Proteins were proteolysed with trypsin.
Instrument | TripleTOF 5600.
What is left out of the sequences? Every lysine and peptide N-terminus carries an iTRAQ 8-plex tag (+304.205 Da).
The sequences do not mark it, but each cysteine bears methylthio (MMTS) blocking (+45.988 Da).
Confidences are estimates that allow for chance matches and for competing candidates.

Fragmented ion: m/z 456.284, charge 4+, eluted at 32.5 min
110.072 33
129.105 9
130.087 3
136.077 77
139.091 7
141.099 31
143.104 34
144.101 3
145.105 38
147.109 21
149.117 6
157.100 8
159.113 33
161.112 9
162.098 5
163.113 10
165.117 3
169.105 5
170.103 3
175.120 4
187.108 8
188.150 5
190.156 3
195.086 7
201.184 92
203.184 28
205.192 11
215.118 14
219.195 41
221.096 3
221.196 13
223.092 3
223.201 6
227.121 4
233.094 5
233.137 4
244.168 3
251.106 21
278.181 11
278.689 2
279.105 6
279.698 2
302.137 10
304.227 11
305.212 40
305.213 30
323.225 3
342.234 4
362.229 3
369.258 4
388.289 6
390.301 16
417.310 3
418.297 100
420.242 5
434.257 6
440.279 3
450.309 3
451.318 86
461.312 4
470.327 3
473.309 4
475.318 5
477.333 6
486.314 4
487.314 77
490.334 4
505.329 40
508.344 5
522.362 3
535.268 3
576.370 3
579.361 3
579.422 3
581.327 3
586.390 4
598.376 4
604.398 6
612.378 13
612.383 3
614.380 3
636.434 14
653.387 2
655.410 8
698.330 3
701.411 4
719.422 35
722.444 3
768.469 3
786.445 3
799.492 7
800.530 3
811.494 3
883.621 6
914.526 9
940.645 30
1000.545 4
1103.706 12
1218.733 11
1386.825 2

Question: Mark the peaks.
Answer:
y1 451.318
y2 883.621
y3 940.645
y4 1103.706
y5 1218.733
b1 418.297
b2 505.329
b3 604.398
b4 719.422
y7-H2O 1386.825
b2-H2O 487.314
b3-H2O 586.390
b4-H2O 701.411
a1 390.301
a2 477.333
int(SVD) 302.137
Y immonium 136.077
whole tag 305.213

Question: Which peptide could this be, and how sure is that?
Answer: LSVDYGKK (confident)

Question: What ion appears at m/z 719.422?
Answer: The peak at m/z 719.422 is b4: the first 4 residues (LSVD), charge 1+.

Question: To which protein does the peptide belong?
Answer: Tubulin alpha-1A chain (TUBA1A, Q71U36), residues 157 to 164; it is shared, with other genes numbering 4.

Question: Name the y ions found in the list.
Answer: y1, y2, y3, y4 and y5.